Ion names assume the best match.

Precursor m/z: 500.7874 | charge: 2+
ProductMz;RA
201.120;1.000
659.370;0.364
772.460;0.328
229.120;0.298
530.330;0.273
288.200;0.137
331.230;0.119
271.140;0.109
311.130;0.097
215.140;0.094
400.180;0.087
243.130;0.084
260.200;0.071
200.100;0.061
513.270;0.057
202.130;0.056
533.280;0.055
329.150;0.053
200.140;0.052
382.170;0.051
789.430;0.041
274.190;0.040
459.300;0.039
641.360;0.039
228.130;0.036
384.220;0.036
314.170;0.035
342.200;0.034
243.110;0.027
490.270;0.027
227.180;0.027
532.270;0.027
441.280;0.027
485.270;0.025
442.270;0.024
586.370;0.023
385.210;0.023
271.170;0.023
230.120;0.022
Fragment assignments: 260.200 is y2; 331.230 is y3; 459.300 is y4; 530.330 is y5; 659.370 is y6; 772.460 is y7; 229.120 is b2; 342.200 is b3; 441.280 is y4-H2O; 442.270 is y4-NH3; 641.360 is y6-H2O; 201.120 is a2; 271.140 is int AQA; 314.170 is int LEA
Hits:
- DLLEAQALK | secure
Elemental formula: C44H77N11O15
Theoretical neutral mass: 999.5601 Da
Matched intensity: 69%
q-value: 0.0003
Neutral mass: 999.560 Da
Residues whose order the peaks leave open: D1-L2, L8-K9

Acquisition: The specimen is from Rattus norvegicus. Protease for the digest: trypsin. Instrument: Q Exactive HF-X.